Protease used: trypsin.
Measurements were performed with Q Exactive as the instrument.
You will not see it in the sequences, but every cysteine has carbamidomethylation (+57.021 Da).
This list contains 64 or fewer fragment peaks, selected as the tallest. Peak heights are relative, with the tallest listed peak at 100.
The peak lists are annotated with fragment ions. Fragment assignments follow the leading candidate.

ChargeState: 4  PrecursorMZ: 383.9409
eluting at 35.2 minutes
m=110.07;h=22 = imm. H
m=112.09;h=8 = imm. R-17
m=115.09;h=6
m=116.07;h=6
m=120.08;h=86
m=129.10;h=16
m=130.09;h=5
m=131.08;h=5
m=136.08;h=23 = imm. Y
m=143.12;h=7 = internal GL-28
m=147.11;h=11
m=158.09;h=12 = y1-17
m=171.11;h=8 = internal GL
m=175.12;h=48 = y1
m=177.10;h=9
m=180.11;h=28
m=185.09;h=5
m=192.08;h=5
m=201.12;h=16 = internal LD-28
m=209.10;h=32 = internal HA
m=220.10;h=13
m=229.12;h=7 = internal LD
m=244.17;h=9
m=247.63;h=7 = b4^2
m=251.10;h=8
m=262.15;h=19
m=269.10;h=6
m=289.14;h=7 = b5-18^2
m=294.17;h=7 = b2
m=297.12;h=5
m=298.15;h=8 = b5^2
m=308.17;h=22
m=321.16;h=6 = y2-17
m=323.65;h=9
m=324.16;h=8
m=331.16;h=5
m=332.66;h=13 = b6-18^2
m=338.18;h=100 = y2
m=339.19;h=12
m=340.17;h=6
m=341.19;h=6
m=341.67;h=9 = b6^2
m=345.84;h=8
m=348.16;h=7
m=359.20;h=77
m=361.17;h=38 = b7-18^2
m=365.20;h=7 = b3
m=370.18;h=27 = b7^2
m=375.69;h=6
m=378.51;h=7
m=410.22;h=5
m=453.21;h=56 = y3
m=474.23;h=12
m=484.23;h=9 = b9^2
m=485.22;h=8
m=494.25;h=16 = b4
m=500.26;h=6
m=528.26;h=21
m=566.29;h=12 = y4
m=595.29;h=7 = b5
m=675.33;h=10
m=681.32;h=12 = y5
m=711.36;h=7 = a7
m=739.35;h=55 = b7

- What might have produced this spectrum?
    RHAETSGLDIDYR	confident, 99%

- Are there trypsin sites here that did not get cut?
  Number missed: 1, directly after R1.